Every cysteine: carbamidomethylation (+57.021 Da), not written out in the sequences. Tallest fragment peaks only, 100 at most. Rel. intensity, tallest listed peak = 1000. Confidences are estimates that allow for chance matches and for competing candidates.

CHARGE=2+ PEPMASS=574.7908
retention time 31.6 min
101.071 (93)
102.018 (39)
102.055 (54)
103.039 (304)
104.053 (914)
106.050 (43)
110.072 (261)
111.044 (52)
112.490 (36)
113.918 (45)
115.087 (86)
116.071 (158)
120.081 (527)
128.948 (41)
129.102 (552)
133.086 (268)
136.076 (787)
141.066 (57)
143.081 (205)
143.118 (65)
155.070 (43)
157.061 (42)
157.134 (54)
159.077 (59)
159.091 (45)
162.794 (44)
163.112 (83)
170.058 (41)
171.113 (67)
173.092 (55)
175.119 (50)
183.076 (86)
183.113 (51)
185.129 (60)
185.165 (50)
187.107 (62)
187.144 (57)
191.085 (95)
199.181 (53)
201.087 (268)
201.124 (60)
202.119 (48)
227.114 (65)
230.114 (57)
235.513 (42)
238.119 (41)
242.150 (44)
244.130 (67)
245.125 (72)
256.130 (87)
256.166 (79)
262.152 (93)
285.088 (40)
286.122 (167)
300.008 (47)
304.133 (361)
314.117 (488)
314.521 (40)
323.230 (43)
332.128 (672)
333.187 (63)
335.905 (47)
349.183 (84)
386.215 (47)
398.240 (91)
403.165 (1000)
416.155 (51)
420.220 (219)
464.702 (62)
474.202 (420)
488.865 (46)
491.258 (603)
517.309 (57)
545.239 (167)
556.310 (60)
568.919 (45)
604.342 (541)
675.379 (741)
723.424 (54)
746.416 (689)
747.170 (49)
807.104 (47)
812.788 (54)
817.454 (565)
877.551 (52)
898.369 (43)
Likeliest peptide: (ac)-ASMAAAIAASRS, probability 0.99
Modified residues: acetylation on the N-terminus
Elemental formula: C46H81N15O17S
Monoisotopic mass: 1147.5656 Da
Mass error: +1.3 ppm
Backbone bonds with an ion: 10 of 11
Organism: Homo sapiens
Precursor neutral mass: 1147.567 Da
Order not fixed by the main ion series: A1-S2
Annotation: 403.165 b4, 104.053 imm(M), 675.379 y7, 746.416 y8, 332.128 b3, 491.258 y5, 817.454 y9, 604.342 y6, 314.117 b3-H2O, 474.202 b5, 304.133 a3, 201.087 b2, 420.220 y4, 143.081 internal AA, 545.239 b6, 262.152 y2, 115.087 internal AA-CO, 183.076 b2-H2O, 349.183 y3, 256.166 internal AAI, 245.125 y2-NH3, 185.129 internal AI, 159.077 internal AS, 141.066 internal AS-H2O, 230.114 internal AAS, 173.092 a2, 157.134 internal AI-CO, 386.215 internal AASR, 106.050 y1

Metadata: Organism of origin: Homo sapiens. Experimental condition: strain: EBV-transformed B-lymphoblastoid cell line; material: cells; medium: RPMI with 10% fetal calf serum; extract: HLA-DQ bound peptides, anti-DQ affinity purification and acid elution; method: nano-LC C18, Q Exactive data-dependent acquisition, positive mode. Acquired with HCD fragmentation.